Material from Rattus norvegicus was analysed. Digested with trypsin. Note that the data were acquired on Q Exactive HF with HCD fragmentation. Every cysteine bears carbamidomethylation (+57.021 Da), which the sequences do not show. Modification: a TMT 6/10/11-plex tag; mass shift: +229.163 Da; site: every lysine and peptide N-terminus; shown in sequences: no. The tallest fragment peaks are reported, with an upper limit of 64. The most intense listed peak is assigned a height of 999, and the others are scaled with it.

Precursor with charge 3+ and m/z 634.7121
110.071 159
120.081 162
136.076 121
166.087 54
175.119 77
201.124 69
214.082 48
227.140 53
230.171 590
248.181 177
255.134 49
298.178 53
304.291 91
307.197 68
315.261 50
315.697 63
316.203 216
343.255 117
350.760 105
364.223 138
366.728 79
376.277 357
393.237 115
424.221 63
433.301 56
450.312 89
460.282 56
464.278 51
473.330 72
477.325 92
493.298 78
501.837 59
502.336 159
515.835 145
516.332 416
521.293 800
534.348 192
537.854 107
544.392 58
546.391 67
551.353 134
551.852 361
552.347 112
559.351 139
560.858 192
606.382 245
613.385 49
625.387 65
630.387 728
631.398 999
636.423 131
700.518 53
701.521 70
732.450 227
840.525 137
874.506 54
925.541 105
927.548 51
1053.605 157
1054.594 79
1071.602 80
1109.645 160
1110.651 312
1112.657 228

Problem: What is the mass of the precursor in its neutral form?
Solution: Subtract 1.00728 from the m/z and multiply the result by 3: 1901.114 Da.

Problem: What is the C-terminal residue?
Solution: K (lysine).

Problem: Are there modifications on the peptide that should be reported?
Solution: Nope.

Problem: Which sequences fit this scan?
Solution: VMVAPLSGSVTPGTK [secure]

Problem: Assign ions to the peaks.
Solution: [(230.171, "cleaved tag"), (298.178, "internal-PLS"), (307.197, "y4-H2O 2+"), (316.203, "y4 2+"), (366.728, "y5 2+"), (376.277, "y1"), (460.282, "b2"), (477.325, "y2"), (516.332, "y3-H2O"), (534.348, "y3"), (559.351, "b3"), (613.385, "y4-H2O"), (630.387, "b4"), (631.398, "y4"), (732.450, "y5"), (840.525, "b6"), (927.548, "b7"), (1053.605, "b9-H2O"), (1071.602, "b9")]

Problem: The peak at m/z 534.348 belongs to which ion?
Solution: m/z 534.348 = y3; the last 3 residues (GTK), charge 1+.